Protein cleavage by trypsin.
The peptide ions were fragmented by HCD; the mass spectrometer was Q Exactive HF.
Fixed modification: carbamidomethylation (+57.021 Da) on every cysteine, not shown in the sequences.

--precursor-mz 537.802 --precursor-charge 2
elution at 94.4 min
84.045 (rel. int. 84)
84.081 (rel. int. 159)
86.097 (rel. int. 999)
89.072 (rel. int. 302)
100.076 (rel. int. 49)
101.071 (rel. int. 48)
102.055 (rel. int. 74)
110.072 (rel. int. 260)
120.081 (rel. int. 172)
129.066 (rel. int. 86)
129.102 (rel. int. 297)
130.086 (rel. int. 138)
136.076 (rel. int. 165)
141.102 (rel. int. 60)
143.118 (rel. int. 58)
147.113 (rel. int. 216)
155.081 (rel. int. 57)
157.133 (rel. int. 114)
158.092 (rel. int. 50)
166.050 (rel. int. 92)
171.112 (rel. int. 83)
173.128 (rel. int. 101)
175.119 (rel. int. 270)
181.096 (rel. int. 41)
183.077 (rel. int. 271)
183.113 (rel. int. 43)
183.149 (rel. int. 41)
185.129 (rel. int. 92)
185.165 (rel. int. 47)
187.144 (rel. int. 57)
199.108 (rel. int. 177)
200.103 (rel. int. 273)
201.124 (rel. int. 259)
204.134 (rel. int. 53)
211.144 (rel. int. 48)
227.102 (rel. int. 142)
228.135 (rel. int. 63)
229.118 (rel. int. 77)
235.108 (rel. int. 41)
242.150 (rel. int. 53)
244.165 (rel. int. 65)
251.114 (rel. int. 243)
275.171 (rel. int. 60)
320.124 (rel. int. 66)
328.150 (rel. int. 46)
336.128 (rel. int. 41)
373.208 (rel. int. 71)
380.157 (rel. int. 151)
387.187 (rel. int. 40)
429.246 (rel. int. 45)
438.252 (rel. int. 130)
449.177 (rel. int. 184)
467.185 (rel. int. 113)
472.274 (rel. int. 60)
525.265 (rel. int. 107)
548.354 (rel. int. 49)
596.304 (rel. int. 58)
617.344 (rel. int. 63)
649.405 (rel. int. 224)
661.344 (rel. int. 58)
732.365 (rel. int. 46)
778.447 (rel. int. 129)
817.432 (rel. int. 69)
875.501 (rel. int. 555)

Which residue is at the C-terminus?
R, that is, arginine.

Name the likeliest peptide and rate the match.
AQPETFLLR (firm)

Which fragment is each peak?
175.119,y1
548.354,y4
649.405,y5
778.447,y6
875.501,y7
438.252,y7(2+)
200.103,b2
158.092,y1-NH3
429.246,y7-H2O(2+)
183.077,b2-NH3
328.150,internal-PET
84.045,immonium E-H2O
86.097,immonium L/I
101.071,immonium Q
102.055,immonium E
120.081,immonium F

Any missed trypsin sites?
No missed sites.

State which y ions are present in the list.
y1, y4, y5, y6 and y7.

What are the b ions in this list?
b2.